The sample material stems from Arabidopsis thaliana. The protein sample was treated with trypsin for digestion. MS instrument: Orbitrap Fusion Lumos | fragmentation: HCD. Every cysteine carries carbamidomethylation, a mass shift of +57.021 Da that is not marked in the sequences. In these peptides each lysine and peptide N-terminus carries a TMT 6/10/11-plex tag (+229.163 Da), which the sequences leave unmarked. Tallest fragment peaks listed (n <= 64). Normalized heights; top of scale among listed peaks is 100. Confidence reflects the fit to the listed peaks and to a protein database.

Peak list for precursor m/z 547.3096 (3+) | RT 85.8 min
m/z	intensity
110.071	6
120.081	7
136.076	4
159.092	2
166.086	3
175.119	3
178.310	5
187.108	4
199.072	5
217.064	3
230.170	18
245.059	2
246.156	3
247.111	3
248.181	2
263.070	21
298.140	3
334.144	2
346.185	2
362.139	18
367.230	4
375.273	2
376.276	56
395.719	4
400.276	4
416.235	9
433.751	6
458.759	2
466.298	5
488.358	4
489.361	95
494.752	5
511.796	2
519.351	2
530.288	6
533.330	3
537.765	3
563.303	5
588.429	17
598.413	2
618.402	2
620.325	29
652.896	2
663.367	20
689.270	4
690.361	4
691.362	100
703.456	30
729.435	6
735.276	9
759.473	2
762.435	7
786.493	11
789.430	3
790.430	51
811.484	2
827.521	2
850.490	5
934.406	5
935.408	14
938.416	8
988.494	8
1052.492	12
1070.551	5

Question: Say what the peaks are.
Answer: 376.276 = y1 +K, 489.361 = y2 +L, 588.429 = y3 +V, 703.456 = y4 +D, 850.490 = y5 +M(ox), 416.235 = b2 +AD, 563.303 = b3 +F, 620.325 = b4 +G, 691.362 = b5 +A, 790.430 = b6 +V, 1052.492 = b8 +M(ox)D, 786.493 = y5-CH4SO, 988.494 = b8-CH4SO, 663.367 = a5, 762.435 = a6, 247.111 = int VM(ox), 263.070 = int M(ox)D, 362.139 = int VM(ox)D, 120.081 = immonium F, 230.170 = cleaved tag

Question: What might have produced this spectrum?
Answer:
1. ADFGAVM(ox)DVLK, 0.99